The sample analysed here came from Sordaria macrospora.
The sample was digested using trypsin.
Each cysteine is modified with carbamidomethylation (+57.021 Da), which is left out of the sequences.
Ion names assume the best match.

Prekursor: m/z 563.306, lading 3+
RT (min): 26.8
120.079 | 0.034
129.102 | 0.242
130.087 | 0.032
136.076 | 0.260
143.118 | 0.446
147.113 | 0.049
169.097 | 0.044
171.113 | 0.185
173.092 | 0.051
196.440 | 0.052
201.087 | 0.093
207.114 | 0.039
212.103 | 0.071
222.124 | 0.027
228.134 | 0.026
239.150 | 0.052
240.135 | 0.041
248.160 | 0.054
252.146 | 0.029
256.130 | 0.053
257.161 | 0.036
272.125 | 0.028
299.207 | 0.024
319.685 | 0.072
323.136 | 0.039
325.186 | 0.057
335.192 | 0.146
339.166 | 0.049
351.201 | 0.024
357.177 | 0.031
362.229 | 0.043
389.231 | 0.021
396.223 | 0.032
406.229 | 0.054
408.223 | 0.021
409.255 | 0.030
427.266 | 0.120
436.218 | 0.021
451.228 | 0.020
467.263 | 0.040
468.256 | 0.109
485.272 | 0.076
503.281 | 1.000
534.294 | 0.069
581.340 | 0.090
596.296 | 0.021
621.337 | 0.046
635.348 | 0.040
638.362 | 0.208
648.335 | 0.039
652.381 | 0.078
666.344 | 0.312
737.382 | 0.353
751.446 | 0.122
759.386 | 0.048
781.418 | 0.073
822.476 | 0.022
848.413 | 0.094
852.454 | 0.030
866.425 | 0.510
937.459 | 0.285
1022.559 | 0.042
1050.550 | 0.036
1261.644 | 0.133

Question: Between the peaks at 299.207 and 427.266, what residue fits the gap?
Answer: The step is 128.059; glutamine (Q) has residue mass 128.059 and matches it.

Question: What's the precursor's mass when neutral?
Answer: First m/z − 1.00728, then × 3: 1686.896 Da.

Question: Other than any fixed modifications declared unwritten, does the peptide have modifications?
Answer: Negative.

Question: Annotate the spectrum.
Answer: y1 147.11; y2 248.16; y3 335.19; y4 406.23; y5 503.28; y5²⁺ 252.15; y6 666.34; y7 737.38; y8 866.43; y9 937.46; y10 1050.55; y12 1261.64; b2 171.11; b3 299.21; b4 427.27; b6 638.36; b6²⁺ 319.69; b7 751.45; b8 822.48; b10 1022.56; y1-H2O 129.10; y1-NH3 130.09; y5-H2O 485.27; y6-H2O 648.34; y8-H2O 848.41; b4-H2O 409.26; b6-NH3 621.34; b9-H2O²⁺ 467.26; a2 143.12; internal PA 169.10; internal AE-CO 173.09; internal AE 201.09; internal PN 212.10; internal NL 228.13; internal PAS 256.13; internal KQ 257.16; internal AEA 272.13; internal PNL 325.19; internal PAST 357.18; internal PNLA 396.22; internal KQPN 468.26; imm(Y) 136.08

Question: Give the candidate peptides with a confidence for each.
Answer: AVKQPNLAEAYPASTK
Chance of being right: 99%

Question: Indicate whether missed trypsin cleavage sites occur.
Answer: missed=1; after K3.

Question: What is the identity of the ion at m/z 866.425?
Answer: The ion y8 gives the peak at m/z 866.425; it corresponds to the last 8 residues (EAYPASTK), charge 1+.

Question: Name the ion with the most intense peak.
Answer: m/z 503.281: y5, the last 5 residues (PASTK), charge 1+.

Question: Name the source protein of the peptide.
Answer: SET domain-containing protein (SMACR_01560, A0A8S8ZWZ7), residues 55 to 70.